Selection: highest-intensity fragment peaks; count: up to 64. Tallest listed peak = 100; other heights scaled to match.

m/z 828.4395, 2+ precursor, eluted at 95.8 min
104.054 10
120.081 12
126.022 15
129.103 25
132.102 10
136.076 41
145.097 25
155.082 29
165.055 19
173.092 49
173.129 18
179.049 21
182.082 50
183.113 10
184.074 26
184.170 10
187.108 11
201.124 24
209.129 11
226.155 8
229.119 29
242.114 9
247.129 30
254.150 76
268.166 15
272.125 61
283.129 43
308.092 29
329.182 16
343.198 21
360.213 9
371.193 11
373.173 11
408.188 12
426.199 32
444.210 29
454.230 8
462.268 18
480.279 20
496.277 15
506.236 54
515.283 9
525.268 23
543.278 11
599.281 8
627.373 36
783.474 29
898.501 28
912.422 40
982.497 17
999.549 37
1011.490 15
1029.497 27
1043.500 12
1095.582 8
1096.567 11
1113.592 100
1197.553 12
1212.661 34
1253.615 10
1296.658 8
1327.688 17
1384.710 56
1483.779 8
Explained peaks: y1 +L = 132.102, y2 +D = 247.129, y3 +L = 360.213, y6 +PGL = 627.373, y7 +R = 783.474, y8 +D = 898.501, y9 +T = 999.549, y10 +N = 1113.592, y11 +V = 1212.661, y12 +D = 1327.688, y13 +G = 1384.710, y14 +V = 1483.779, b2 +AT = 173.092, b4 +VG = 329.182, b5 +D = 444.210, b6 +V = 543.278, b10 = 1029.497, b13 +PGL = 1296.658, y2-H2O = 229.119, y10-H2O = 1095.582, y10-NH3 = 1096.567, b2-H2O = 155.082, b3-H2O = 254.150, b5-H2O = 426.199, b6-H2O = 525.268, b10-H2O = 1011.490, a2 = 145.097, a6 = 515.283, internal-TV-CO = 173.129, internal-TV-H2O = 183.113, internal-TV = 201.124, internal-PGL = 268.166, internal-VGD = 272.125, internal-VGDV = 371.193, internal-TVGD = 373.173, internal-PGLLD = 496.277
Interpretation: ATVGDVNTDRPGLLDL
Conf.: 90%
Modifications: none | Elemental formula: C70H118N20O26 | Calculated monoisotopic mass: 1654.8526 Da | Precursor error: +7.1 ppm | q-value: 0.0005 | Protein: Acyl-CoA-binding protein (Dbi, P31786) | Neutral mass: 1654.864 Da

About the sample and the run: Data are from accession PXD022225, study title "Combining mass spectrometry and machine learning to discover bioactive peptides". This one is from Mus musculus. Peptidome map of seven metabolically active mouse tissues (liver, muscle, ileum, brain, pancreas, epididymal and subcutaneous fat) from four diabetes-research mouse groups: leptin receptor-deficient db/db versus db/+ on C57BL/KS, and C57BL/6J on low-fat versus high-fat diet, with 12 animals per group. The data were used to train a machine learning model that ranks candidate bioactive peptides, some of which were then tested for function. Experimental condition: material: liver; strain: C57BL/KS; genotype: Lepr db/+; health: lean control; time: age 15 weeks. The peptides went into the measurement without being digested by a protease. MS/MS fragmentation: HCD.